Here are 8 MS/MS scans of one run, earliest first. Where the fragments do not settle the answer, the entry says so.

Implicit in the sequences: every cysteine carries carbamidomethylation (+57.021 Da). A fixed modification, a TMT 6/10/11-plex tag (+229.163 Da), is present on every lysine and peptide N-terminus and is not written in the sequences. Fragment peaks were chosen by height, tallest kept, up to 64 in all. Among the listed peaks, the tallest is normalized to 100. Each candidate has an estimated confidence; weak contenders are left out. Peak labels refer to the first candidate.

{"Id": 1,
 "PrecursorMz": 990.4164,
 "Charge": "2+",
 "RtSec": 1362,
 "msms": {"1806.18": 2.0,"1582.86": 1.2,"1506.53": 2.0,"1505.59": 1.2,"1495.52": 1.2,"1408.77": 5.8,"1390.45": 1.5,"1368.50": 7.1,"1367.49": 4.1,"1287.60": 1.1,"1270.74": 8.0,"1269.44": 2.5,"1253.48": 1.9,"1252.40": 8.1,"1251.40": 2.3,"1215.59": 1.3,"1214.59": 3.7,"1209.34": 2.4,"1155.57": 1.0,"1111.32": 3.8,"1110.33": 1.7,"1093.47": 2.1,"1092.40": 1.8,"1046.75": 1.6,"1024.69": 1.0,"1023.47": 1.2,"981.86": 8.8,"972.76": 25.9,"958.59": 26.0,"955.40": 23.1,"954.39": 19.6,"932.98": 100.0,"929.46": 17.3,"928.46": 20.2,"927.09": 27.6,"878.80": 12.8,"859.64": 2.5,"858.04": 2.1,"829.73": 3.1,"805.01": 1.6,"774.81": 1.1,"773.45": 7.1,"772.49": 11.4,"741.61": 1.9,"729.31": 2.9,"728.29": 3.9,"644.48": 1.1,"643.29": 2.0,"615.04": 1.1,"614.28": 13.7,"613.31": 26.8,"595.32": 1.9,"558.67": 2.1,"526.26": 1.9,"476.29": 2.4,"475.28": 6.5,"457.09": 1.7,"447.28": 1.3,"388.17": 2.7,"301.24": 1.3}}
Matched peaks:
| m/z | ion |
|---|---|
| 301.24 | b1 |
| 388.17 | b2 |
| 447.28 | a3 |
| 475.28 | b3 |
| 476.29 | b3 iso1 |
| 526.26 | y4 |
| 613.31 | y5 |
| 614.28 | y5 iso1 |
| 643.29 | b5 |
| 644.48 | b5 iso1 |
| 728.29 | y6 |
| 772.49 | b6 |
| 773.45 | b6 iso1 |
| 928.46 | b8-H3PO4 |
| 954.39 | y8 |
| 1023.47 | y9-H3PO4 |
| 1252.40 | b10 |
| 1253.48 | b10 iso1 |
| 1269.44 | b11-H3PO4 |
| 1367.49 | b11 |
| 1390.45 | y12-H2O |
Hits:
- ASSPAESS[+79.9663]PEDSGYMR: 0.95
Monoisotopic mass: 1978.8182 Da; Share of listed intensity explained: 31%; Measured neutral mass: 1978.818 Da

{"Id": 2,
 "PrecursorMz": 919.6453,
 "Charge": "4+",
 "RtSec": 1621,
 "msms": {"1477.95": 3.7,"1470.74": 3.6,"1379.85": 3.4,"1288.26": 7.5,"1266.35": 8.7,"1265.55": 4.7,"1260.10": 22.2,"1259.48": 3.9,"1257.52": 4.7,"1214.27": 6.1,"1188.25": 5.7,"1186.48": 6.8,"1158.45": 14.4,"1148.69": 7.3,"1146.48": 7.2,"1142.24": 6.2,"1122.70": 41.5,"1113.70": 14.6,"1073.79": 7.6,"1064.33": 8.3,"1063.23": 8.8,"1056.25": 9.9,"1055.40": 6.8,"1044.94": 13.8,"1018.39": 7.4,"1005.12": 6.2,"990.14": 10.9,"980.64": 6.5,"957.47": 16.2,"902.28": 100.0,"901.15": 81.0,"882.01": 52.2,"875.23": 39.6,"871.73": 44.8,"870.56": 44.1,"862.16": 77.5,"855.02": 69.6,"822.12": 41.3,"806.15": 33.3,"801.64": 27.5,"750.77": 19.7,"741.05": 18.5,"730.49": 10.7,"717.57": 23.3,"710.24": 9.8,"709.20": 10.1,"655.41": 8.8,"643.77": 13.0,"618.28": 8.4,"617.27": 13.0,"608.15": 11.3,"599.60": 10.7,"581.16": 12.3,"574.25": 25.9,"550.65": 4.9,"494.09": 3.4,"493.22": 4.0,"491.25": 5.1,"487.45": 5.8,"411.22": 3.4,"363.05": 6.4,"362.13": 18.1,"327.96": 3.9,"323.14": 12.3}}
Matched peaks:
| m/z | ion |
|---|---|
| 487.45 | b2 |
| 493.22 | y4 |
| 617.27 | b9++ |
| 709.20 | y6 |
| 717.57 | b11++ |
| 1044.94 | b15++ |
| 1146.48 | b8 |
| 1158.45 | y11 |
| 1259.48 | b19++ |
| 1265.55 | y22++ |
| 1288.26 | b20++ |
Hits:
- EQLDTSNESAEPKAEGDEEGPS[+79.9663]GASEEEDT: 0.60
- EQLDTSNESAEPKAEGDEEGPSGAS[+79.9663]EEEDT: 0.20
- something unlisted: 0.20
The site of the modification is ambiguous.
Measured neutral mass: 3674.552 Da

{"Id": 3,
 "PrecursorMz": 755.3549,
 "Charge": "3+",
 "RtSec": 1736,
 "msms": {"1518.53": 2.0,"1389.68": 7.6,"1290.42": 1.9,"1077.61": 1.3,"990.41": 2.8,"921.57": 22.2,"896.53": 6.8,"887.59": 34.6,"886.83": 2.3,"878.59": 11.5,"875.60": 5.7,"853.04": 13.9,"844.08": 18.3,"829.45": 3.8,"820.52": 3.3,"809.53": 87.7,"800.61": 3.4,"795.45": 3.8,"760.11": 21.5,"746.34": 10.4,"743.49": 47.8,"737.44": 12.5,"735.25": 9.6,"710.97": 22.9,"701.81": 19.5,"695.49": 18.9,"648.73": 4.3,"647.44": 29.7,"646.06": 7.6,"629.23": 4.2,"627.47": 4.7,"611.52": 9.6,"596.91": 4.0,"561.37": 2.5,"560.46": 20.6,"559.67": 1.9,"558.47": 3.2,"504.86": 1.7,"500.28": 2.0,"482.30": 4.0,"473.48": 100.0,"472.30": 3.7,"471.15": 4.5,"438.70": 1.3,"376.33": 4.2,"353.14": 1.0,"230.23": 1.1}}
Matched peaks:
| m/z | ion |
|---|---|
| 376.33 | y1 |
| 473.48 | y2 |
| 558.47 | b3 |
| 560.46 | y3 |
| 561.37 | y3 iso1 |
| 596.91 | b9-H3PO4++ |
| 627.47 | b4-H3PO4 |
| 646.06 | b9++ |
| 647.44 | y4 |
| 695.49 | b10++ |
| 710.97 | b11-H3PO4++ |
| 760.11 | b11++ |
| 800.61 | b12-H2O++ |
| 809.53 | b12++ |
| 844.08 | b13-H2O++ |
| 853.04 | b13++ |
| 875.60 | y6 |
| 887.59 | b14-H2O++ |
| 921.57 | b6 |
| 990.41 | b7-H3PO4 |
| 1077.61 | b8-H3PO4 |
| 1389.68 | b10 |
Hits:
- AEQS[+79.9663]PVS[+79.9663]SDVEVSSPK: 0.70
- AEQS[+79.9663]PVSS[+79.9663]DVEVSSPK: 0.25
The site of the modification is ambiguous.
Measured neutral mass: 2263.043 Da

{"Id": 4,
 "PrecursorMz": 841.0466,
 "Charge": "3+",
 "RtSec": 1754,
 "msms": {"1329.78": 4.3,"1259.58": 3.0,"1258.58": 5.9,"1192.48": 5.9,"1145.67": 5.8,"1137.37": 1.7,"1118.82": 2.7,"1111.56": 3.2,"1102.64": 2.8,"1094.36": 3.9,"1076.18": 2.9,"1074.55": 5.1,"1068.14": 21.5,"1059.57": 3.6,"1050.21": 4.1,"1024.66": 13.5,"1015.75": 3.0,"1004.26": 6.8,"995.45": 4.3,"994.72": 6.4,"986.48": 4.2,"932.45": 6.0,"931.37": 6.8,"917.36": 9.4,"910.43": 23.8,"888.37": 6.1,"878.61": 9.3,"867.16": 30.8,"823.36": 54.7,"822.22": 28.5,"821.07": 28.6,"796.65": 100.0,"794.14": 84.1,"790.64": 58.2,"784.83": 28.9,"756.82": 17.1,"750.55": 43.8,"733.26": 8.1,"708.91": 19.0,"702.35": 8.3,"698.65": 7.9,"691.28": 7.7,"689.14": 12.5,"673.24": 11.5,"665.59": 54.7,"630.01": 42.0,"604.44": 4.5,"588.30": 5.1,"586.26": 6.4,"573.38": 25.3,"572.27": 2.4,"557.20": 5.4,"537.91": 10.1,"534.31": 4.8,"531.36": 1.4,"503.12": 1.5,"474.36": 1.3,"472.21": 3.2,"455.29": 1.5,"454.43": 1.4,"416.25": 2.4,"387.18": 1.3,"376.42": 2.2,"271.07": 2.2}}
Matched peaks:
| m/z | ion |
|---|---|
| 387.18 | y3 |
| 416.25 | b2 |
| 537.91 | b10++ |
| 573.38 | b11++ |
| 586.26 | b4-H2O |
| 588.30 | y5 |
| 604.44 | b4 |
| 630.01 | b12++ |
| 665.59 | b13++ |
| 673.24 | b5-H2O |
| 702.35 | y6 |
| 708.91 | b14++ |
| 750.55 | b15-H2O++ |
| 794.14 | b16-H2O++ |
| 867.16 | b18++ |
| 910.43 | b19++ |
| 917.36 | y9 |
| 1004.26 | y10 |
| 1024.66 | b21++ |
| 1068.14 | b22++ |
| 1074.55 | b10 |
| 1094.36 | y12-H3PO4 |
| 1102.64 | b23-H2O++ |
| 1111.56 | b23++ |
| 1145.67 | b11 |
| 1192.48 | y12 |
| 1258.58 | b12 |
| 1259.58 | b12 iso1 |
| 1329.78 | b13 |
Hits:
- SVSTSSPAGAAIASTSGASNNSSS[+79.9663]N: 0.65
- SVSTSSPAGAAIASTSGASNNSS[+79.9663]SN: 0.20
The site of the modification is ambiguous.
Measured neutral mass: 2520.118 Da

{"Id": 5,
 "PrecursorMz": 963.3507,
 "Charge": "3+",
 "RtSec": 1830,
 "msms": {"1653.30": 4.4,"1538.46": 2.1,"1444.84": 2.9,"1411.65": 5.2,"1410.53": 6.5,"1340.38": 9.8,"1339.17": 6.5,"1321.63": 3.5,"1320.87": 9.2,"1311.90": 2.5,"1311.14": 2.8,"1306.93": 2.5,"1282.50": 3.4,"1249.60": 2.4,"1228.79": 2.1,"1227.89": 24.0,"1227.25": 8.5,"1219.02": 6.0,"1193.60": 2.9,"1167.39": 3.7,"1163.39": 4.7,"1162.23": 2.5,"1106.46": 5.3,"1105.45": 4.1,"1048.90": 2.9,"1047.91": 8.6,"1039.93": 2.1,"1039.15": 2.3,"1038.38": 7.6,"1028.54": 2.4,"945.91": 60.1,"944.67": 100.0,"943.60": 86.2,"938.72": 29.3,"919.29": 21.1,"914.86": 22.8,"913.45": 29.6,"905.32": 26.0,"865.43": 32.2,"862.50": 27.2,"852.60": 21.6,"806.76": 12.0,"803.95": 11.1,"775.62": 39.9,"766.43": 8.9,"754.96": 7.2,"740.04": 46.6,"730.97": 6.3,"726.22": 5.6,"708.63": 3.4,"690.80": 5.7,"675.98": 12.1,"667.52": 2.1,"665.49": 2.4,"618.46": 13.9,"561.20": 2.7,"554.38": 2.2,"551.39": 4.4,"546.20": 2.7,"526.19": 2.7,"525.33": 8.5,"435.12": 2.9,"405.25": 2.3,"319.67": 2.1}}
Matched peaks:
| m/z | ion |
|---|---|
| 319.67 | b4++ |
| 435.12 | y3 |
| 525.33 | b7++ |
| 546.20 | y4-H2O |
| 551.39 | b3 |
| 618.46 | b9++ |
| 675.98 | b10++ |
| 690.80 | b11-H3PO4++ |
| 726.22 | b12-H3PO4++ |
| 730.97 | b11-H2O++ |
| 740.04 | b11++ |
| 754.96 | b13-H3PO4++ |
| 766.43 | b12-H2O++ |
| 775.62 | b12++ |
| 803.95 | b13++ |
| 852.60 | b14-H2O++ |
| 905.32 | y7-H2O |
| 1038.38 | y8 |
| 1047.91 | b17++ |
| 1105.45 | b18++ |
| 1106.46 | b8 |
| 1167.39 | y9 |
| 1227.89 | b20++ |
| 1282.50 | y10 |
| 1320.87 | b21++ |
| 1410.53 | y12 |
| 1411.65 | y12 iso1 |
| 1538.46 | y13 |
Hits:
- AIHSS[+79.9663]DEGEDQAGDEDEDDEWDD: 0.70
- AIHS[+79.9663]SDEGEDQAGDEDEDDEWDD: 0.25
The site of the modification is ambiguous.
Measured neutral mass: 2887.030 Da

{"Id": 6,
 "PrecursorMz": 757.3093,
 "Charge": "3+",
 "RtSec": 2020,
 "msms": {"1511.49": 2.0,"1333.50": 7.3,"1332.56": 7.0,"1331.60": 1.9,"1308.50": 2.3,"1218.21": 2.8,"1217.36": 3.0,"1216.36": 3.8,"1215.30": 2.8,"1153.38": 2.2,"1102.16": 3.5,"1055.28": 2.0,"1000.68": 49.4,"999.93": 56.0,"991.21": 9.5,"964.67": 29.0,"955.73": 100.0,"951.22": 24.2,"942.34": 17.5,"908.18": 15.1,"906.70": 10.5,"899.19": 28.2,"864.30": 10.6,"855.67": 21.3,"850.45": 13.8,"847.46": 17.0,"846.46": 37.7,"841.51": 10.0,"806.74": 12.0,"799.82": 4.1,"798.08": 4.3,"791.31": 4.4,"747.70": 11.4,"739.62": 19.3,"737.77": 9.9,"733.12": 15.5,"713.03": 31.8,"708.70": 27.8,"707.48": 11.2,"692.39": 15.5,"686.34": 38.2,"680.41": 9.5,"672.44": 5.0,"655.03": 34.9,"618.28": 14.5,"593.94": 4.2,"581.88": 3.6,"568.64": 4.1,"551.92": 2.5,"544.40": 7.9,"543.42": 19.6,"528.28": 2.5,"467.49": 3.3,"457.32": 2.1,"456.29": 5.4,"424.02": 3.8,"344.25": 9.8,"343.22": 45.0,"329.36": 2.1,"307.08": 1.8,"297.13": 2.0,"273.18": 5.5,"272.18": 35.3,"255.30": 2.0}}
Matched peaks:
| m/z | ion |
|---|---|
| 272.18 | y2 |
| 343.22 | y3 |
| 456.29 | y4 |
| 528.28 | y9++ |
| 543.42 | y5 |
| 544.40 | y5 iso1 |
| 672.44 | y6 |
| 707.48 | b10-H3PO4++ |
| 713.03 | y12++ |
| 799.82 | b11++ |
| 846.46 | b5 |
| 847.46 | b5 iso1 |
| 864.30 | b12++ |
| 906.70 | y16-H3PO4++ |
| 908.18 | b13++ |
| 951.22 | b15-H3PO4++ |
| 955.73 | y16++ |
| 964.67 | b14++ |
| 999.93 | b15++ |
| 1511.49 | b10 |
Hits:
- MNEEISS[+79.9663]DS[+79.9663]ESESLAPR: 0.45
- MNEEISS[+79.9663]DSES[+79.9663]ESLAPR: 0.20
- MNEEIS[+79.9663]SDS[+79.9663]ESESLAPR: 0.20
- MNEEIS[+79.9663]SDSES[+79.9663]ESLAPR: 0.05
The site of the modification is ambiguous.
Measured neutral mass: 2268.906 Da

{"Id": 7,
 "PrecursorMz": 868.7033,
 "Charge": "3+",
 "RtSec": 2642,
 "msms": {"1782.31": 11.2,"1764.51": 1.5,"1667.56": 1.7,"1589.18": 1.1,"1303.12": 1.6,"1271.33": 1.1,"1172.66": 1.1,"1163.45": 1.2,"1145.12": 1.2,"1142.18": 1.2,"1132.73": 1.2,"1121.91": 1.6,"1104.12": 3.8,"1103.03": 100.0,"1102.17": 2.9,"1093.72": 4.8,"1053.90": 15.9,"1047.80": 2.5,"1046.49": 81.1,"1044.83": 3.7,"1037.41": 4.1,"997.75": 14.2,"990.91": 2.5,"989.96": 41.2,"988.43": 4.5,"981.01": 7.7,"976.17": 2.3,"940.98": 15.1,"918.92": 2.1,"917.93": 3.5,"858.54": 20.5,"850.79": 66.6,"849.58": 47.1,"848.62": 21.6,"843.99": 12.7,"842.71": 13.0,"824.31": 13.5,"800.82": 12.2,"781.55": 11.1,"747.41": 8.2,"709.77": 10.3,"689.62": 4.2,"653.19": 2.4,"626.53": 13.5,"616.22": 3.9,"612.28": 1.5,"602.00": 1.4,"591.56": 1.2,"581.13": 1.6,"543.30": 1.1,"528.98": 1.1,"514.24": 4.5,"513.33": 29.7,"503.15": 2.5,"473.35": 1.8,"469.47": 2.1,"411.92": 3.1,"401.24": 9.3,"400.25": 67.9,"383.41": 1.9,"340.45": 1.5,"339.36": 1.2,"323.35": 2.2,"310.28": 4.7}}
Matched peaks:
| m/z | ion |
|---|---|
| 400.25 | y4 |
| 401.24 | y4 iso1 |
| 411.92 | y8++ |
| 469.47 | y9++ |
| 503.15 | b3 |
| 513.33 | y5 |
| 514.24 | y5 iso1 |
| 616.22 | b4 |
| 626.53 | y6 |
| 824.31 | y15-H3PO4++ |
| 842.71 | b13-H3PO4++ |
| 981.01 | b15-H2O++ |
| 989.96 | b15++ |
| 997.75 | b16-H3PO4++ |
| 1037.41 | b16-H2O++ |
| 1046.49 | b16++ |
| 1053.90 | b17-H3PO4++ |
| 1103.03 | b17++ |
| 1667.56 | b12 |
| 1782.31 | b13 |
Hits:
- DSALQDT[+79.9663]DDS[+79.9663]DDDPVLIPGAR: 0.90
Monoisotopic mass: 2603.0880 Da; Share of listed intensity explained: 60%; Measured neutral mass: 2603.088 Da

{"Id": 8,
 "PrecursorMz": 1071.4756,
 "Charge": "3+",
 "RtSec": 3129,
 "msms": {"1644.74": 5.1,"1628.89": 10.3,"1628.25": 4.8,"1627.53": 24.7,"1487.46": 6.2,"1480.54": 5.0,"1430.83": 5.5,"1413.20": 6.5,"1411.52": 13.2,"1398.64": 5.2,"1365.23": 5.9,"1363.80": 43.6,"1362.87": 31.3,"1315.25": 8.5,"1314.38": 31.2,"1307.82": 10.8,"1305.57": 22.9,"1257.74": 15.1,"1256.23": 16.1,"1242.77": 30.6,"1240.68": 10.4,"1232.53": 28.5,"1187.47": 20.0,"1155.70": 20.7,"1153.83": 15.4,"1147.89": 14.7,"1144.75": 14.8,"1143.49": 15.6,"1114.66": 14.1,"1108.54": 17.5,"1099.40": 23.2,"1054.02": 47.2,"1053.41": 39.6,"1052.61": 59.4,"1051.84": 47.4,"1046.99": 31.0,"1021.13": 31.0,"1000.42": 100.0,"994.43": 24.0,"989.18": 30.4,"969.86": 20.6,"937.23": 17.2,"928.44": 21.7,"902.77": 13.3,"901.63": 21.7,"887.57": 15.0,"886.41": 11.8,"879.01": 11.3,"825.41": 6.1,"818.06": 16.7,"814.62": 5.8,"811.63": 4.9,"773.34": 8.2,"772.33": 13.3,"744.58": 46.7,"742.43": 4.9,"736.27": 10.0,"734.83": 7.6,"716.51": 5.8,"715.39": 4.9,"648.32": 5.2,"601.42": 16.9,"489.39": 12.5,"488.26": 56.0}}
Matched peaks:
| m/z | ion |
|---|---|
| 488.26 | y4 |
| 489.39 | y4 iso1 |
| 601.42 | y5 |
| 715.39 | y6 |
| 744.58 | y14++ |
| 772.33 | y7 |
| 773.34 | y7 iso1 |
| 814.62 | b13-H3PO4++ |
| 818.06 | y15++ |
| 886.41 | b6 |
| 887.57 | y8 |
| 901.63 | y16++ |
| 937.23 | y17++ |
| 1021.13 | y19-H2O++ |
| 1099.40 | y10-H2O |
| 1114.66 | b19-H3PO4++ |
| 1143.49 | b9-H3PO4 |
| 1232.53 | y11 |
| 1240.68 | b21-H2O++ |
| 1242.77 | b10-H3PO4 |
| 1257.74 | b22-H3PO4++ |
| 1314.38 | b23-H3PO4++ |
| 1362.87 | b24-H3PO4++ or b23++ |
| 1411.52 | b24++ or b11 |
| 1480.54 | b12-H3PO4 |
| 1487.46 | y14 |
Hits:
- LLDLSDS[+79.9663]TSVAS[+79.9663]FPSADETDGNLPESR: 0.35
- LLDLS[+79.9663]DSTSVAS[+79.9663]FPSADETDGNLPESR: 0.20
- LLDLSDSTS[+79.9663]VAS[+79.9663]FPSADETDGNLPESR: 0.20
- LLDLSDST[+79.9663]SVAS[+79.9663]FPSADETDGNLPESR: 0.05
- something unlisted: 0.20
The site of the modification is ambiguous.
Measured neutral mass: 3211.405 Da

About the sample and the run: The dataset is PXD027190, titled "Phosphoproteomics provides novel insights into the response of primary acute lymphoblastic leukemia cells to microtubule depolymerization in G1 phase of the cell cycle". Material from Homo sapiens was analysed. Sample conditions: strain: ALL-5 primary acute lymphoblastic leukemia cells; material: cells (G1 phase, elutriated); health: acute lymphoblastic leukemia; medium: Iscove's Modified Dulbecco's Medium with supplements; extract: phosphopeptide enriched (TiO2 and Fe-NTA). Proteolytic enzyme: trypsin. Instrument of acquisition: Orbitrap Fusion Lumos. Fragments were measured at unit resolution, so match them within 0.5 m/z.